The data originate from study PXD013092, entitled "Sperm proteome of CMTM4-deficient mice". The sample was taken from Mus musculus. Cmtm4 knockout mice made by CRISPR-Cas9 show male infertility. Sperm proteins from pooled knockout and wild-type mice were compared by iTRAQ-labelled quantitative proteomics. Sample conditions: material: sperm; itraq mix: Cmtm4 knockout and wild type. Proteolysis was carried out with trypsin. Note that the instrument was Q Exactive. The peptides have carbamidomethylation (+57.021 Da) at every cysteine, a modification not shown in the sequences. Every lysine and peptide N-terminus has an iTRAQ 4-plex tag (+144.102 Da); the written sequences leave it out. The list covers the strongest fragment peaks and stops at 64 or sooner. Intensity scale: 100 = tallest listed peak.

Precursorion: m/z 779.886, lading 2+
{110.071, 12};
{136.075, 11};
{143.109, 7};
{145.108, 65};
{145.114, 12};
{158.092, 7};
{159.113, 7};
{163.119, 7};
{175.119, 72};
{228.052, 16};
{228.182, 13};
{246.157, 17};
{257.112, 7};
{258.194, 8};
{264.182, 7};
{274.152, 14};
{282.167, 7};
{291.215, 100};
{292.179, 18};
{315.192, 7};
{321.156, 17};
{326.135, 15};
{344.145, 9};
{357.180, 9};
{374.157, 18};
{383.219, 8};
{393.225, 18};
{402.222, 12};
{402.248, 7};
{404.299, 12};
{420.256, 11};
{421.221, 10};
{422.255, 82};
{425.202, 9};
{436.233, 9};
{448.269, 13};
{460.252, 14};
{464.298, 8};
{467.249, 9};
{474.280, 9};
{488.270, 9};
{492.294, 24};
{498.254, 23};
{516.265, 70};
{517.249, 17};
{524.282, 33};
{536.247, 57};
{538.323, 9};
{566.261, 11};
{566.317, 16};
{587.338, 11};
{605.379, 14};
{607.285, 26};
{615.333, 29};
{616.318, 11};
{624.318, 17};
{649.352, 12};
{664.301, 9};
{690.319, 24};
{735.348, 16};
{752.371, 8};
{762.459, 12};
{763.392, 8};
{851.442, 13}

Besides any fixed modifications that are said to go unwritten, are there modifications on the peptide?
No, there is none to report.

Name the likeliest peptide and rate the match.
FEDATVQSDMK
Conf.: secure, 99%

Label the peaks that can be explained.
- whole tag, 145.108
- a1, 264.182
- y1, 291.215
- b1, 292.179
- a2, 393.225
- b2, 421.221
- y2, 422.255
- b3, 536.247
- b4, 607.285
- y4, 624.318
- b5-18, 690.319
- y5-17, 735.348
- y5, 752.371
- y6, 851.442

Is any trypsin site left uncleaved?
No, none.

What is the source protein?
Heat shock-related 70 kDa protein 2 (Hspa2, P17156), residues 79 to 89 (not unique: other genes encoding it, 1).